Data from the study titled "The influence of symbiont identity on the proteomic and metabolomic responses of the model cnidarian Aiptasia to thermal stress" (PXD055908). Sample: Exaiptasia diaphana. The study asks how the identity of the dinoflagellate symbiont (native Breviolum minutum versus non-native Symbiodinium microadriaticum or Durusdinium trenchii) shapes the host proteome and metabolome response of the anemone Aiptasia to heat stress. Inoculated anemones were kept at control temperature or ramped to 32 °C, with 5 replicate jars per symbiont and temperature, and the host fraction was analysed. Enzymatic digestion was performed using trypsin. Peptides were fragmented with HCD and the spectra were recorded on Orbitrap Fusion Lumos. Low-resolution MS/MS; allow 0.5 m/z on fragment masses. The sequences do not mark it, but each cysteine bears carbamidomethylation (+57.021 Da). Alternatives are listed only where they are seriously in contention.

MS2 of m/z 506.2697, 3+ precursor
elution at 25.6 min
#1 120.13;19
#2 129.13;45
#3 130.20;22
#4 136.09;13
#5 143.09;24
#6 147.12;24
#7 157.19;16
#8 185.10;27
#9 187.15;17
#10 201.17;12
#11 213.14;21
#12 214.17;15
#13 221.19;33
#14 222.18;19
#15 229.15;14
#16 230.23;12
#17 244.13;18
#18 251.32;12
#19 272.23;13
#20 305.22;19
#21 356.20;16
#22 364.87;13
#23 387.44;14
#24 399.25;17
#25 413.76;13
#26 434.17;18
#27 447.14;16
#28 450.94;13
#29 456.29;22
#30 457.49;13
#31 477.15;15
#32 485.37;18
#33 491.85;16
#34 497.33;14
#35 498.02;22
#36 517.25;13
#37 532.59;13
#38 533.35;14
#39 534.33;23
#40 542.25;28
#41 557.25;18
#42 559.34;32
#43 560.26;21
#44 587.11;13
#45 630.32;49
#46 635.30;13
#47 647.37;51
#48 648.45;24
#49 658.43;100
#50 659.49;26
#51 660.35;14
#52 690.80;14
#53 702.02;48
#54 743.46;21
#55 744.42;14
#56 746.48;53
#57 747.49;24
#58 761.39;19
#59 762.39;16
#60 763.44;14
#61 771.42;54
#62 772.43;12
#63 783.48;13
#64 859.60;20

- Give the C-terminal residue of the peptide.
  Residue: lysine (K).

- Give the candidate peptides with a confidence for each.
  RTEDGVIVNVESAK
ID confidence: 99%

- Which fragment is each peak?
  b6 658.43, b7 771.42, y7 746.48, y6 647.37, y12^2 630.32, y1-H2O or a1 129.13, b5 559.34, b5-NH3 or b10^2 542.25, b6+i 659.49, y1 147.12, y6+i 648.45, y7+i 747.49, y8 859.60, y3 305.22, y5 533.35, y2-NH3 201.17, b7+i 772.43

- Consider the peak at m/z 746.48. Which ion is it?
  That peak, m/z 746.48, is y7: the last 7 residues (VNVESAK), charge 1+.

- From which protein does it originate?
  Dihydrolipoyl dehydrogenase (A0A913XU62), residues 285 to 298.

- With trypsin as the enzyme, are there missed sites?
  Cleavage was missed after R1, for a total of 1.

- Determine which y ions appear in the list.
  y1, y3, y5, y6, y7, y8 and y12.